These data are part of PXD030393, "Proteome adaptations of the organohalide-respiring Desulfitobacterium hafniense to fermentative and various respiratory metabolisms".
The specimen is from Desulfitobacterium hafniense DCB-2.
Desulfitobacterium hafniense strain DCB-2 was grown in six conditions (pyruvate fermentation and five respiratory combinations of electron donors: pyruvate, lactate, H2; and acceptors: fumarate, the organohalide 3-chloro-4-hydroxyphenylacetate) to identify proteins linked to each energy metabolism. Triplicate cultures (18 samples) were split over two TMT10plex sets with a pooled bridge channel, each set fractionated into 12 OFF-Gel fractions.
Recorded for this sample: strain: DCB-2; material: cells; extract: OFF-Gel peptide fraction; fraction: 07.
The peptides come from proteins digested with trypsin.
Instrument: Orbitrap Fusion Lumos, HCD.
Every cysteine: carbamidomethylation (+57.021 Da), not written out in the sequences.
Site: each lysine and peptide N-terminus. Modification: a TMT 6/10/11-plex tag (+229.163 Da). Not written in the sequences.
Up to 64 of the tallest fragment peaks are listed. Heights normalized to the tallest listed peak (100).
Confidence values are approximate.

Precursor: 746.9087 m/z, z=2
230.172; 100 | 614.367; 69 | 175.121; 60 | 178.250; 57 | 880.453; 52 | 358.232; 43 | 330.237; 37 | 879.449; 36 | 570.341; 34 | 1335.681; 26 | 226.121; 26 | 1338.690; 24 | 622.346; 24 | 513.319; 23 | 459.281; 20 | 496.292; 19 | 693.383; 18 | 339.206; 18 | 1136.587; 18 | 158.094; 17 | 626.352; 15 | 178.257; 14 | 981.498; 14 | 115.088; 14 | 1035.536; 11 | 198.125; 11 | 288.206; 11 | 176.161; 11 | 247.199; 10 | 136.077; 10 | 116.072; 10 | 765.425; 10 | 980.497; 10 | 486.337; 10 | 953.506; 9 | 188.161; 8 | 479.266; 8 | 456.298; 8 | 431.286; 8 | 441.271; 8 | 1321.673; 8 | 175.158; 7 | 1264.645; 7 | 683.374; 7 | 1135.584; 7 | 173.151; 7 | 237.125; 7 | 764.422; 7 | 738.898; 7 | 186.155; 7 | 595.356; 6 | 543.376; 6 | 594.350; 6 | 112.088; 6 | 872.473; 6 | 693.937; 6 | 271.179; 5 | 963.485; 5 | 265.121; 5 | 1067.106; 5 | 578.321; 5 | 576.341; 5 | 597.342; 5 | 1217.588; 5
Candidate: QTYAADTPQLR
Probability correct: 99%
Molecular formula: C62[13C]4H106N17[15N]O21; Precursor mass error: +9.6 ppm; Protein: Uncharacterized protein (Dhaf_0277, B8G0S6); Species: Desulfitobacterium hafniense; Measured neutral mass: 1491.803 Da; Residues whose order the peaks leave open: P8-Q9
Matched peaks:
imm(R-NH3) 112.088
imm(Y) 136.077
y1-NH3 158.094
y1 175.121
PQ-CO internal 198.125
PQ internal 226.121
cleaved tag 230.172
TY-CO internal 237.125
TY internal 265.121
y2-NH3 271.179
y2 288.206
a1 330.237
PQL internal 339.206
b1 358.232
a2 431.286
b2-H2O 441.271
b2 459.281
y4-NH3 496.292
y4 513.319
a3 594.350
y5-NH3 597.342
y5 614.367
b3 622.346
b4 693.383
b5 764.422
b6 879.449
b7 980.497
y10 1135.584